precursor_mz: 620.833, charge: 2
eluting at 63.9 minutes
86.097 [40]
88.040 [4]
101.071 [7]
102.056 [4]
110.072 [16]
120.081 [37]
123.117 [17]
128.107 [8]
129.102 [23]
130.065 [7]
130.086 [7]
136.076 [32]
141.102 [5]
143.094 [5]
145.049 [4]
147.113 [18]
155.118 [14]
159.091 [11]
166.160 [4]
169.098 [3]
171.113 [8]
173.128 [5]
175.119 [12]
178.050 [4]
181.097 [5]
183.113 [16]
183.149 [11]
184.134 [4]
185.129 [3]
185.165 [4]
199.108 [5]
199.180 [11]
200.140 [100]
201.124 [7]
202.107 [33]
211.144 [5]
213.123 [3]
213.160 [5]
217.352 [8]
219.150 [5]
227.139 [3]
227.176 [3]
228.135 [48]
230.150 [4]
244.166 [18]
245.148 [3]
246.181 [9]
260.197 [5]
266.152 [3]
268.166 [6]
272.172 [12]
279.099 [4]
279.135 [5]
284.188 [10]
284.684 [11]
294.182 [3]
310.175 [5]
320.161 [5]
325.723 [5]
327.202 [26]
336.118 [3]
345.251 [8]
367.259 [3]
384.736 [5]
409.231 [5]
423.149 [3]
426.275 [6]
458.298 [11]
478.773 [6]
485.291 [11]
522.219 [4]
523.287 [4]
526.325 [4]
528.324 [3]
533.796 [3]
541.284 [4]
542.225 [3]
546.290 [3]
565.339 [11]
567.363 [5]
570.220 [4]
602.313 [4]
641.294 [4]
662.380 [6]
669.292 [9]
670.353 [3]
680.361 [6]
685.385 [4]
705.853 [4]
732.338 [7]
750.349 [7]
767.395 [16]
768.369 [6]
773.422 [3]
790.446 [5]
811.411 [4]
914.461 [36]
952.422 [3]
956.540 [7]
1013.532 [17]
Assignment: NLVFSDGYVVK
How sure: 0.99
Monoisotopic mass: 1239.6499 Da
Peak annotations: 200.14 -> a2, 228.14 -> b2, 86.10 -> L/I immonium, 120.08 -> F immonium, 914.46 -> y8, 136.08 -> Y immonium, 327.20 -> b3, 129.10 -> y1-18, 147.11 -> y1, 1013.53 -> y9, 767.40 -> y7, 565.34 -> y5, 246.18 -> y2, 345.25 -> y3, 130.09 -> y1-17, 680.36 -> y6, 310.18 -> b3-17, 320.16 -> internal GYV, 213.16 -> internal LV, 185.17 -> internal LV-28, 88.04 -> D immonium, 336.12 -> internal DGY, 423.15 -> internal SDGY

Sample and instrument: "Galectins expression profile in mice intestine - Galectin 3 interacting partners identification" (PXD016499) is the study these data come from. Organism: Mus musculus. Proteins were cut into peptides with trypsin. The experiment used HCD for fragmentation.